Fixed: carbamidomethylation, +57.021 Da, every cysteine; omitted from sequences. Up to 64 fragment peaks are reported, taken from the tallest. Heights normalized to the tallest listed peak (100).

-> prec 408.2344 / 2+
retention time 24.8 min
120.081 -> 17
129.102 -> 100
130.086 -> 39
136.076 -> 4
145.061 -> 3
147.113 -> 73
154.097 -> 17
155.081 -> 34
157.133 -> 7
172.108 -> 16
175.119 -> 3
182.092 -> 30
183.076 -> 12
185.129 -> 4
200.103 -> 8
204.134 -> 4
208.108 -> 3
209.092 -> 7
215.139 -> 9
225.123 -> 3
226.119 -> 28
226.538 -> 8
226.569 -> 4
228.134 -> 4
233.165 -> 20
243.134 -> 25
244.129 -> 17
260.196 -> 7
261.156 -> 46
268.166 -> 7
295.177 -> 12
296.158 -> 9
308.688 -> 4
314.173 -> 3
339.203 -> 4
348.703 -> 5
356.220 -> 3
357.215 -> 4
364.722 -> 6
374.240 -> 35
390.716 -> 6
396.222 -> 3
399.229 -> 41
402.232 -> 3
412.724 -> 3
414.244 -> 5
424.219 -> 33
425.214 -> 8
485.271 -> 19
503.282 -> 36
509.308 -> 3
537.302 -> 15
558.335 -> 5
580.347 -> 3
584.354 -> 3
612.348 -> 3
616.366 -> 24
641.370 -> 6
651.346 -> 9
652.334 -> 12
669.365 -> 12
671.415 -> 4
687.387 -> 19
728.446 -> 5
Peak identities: 147.113 is y1 +K, 261.156 is y2 +N, 374.240 is y3 +L, 503.282 is y4 +E, 616.366 is y5 +L, 308.688 is y5^2, 200.103 is b2 +QA, 129.102 is y1-H2O, 130.086 is y1-NH3, 244.129 is y2-NH3, 357.215 is y3-NH3, 485.271 is y4-H2O, 182.092 is b2-H2O, 183.076 is b2-NH3, 295.177 is b3-H2O, 296.158 is b3-NH3, 424.219 is b4-H2O, 537.302 is b5-H2O, 651.346 is b6-H2O, 652.334 is b6-NH3, 172.108 is a2, 399.229 is prec-H2O^2, 157.133 is int. AL-CO, 185.129 is int. AL, 215.139 is int. LE-CO, 225.123 is int. LE-H2O, 228.134 is int. LN, 243.134 is int. LE, 314.173 is int. ALE, 356.220 is int. LEL
Suggested sequence: QALELNK
Match confidence: secure
Lower-ranked matches: none in contention
Molecular formula: C35H62N10O12; Calculated monoisotopic mass: 814.4549 Da; Error: -0.8 ppm; Bonds covered: 5 of 6; Source protein: Small ribosomal subunit protein uS4 (rpsD, H9UD70); Protein's organism: Fervidobacterium pennivorans; Measured neutral mass: 814.454 Da; Order not fixed by the main ion series: Q1-A2

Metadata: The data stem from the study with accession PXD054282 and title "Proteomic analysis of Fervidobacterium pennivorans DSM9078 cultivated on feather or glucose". Source species: Fervidobacterium pennivorans DSM 9078. The sample: strain: DSM 9078; genome: CP003260. The proteins were cleaved with trypsin. MS/MS acquired on Orbitrap Exploris 480.